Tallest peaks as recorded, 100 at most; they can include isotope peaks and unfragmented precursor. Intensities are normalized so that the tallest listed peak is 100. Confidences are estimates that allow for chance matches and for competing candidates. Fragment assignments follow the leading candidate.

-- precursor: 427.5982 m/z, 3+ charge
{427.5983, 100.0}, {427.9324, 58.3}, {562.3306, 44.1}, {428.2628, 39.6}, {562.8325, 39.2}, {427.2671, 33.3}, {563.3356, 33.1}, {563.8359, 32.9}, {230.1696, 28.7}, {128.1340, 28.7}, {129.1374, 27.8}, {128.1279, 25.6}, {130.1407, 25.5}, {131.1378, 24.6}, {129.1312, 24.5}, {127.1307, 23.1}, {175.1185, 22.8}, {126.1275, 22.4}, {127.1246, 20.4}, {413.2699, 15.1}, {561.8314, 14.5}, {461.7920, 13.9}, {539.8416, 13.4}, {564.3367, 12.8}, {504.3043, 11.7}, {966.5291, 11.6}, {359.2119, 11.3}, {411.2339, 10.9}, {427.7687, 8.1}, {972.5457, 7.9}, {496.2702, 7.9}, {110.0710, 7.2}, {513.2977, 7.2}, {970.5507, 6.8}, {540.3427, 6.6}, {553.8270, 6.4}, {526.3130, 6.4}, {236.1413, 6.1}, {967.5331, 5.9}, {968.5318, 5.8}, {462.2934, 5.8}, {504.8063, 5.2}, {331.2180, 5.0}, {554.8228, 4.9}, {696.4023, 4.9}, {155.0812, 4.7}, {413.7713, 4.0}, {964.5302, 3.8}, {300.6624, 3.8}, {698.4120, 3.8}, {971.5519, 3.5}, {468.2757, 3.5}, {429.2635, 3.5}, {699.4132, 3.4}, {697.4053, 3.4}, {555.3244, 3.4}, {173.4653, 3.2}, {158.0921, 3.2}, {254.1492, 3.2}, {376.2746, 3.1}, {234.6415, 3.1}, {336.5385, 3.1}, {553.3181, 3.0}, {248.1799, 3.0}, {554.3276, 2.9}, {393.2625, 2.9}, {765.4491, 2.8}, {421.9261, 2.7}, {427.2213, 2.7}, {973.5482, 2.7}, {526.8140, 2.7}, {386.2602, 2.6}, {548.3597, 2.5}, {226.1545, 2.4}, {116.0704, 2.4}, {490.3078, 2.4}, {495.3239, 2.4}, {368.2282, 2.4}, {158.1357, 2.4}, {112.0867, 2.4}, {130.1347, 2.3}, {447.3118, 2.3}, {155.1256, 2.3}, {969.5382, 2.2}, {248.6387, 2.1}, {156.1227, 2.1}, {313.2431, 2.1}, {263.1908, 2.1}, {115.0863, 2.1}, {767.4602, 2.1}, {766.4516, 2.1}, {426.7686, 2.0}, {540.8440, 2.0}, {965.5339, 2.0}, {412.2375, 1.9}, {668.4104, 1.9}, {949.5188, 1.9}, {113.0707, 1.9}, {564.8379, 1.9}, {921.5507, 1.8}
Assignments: 110.0710 -> imm. H, 112.0867 -> imm. R-17, 126.1275 -> tag reporter, 127.1246 -> tag reporter, 127.1307 -> tag reporter, 128.1279 -> tag reporter, 128.1340 -> tag reporter, 129.1312 -> tag reporter, 129.1374 -> tag reporter, 130.1347 -> tag reporter, 130.1407 -> tag reporter, 131.1378 -> tag reporter, 158.0921 -> y1-17, 175.1185 -> y1, 230.1696 -> whole tag, 248.6387 -> b2(2+), 254.1492 -> internal PGV, 331.2180 -> a1, 359.2119 -> b1, 393.2625 -> y5(2+), 411.2339 -> y4-17, 412.2375 -> y4-17+i, 421.9261 -> parent-17(3+), 427.5983 -> parent(3+), 427.9324 -> parent(3+)+i, 428.2628 -> parent(3+)+2i, 461.7920 -> y6(2+), 462.2934 -> y6(2+)+i, 468.2757 -> a2, 496.2702 -> b2, 504.3043 -> b5(2+), 504.8063 -> b5(2+)+i
Peptide: [+229.1629]-EHK[+229.1629]PGVR
Assignment confidence: 0.75
Other possibilities: none found

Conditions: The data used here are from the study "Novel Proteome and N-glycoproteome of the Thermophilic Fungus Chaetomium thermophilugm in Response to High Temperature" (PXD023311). The material is from Thermochaetoides thermophila. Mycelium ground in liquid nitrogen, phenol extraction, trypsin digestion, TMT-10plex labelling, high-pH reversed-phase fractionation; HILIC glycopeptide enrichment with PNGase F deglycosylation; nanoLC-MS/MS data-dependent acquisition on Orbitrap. Experimental condition: strain: CGMCC 3.17990; material: mycelium; medium: CCM medium; time: 3 days growth; temperature: 30, 50 and 55 °C mixed in one TMT set; fraction: 8. Protease: trypsin. Recorded with HCD fragmentation (instrument: Q Exactive Plus).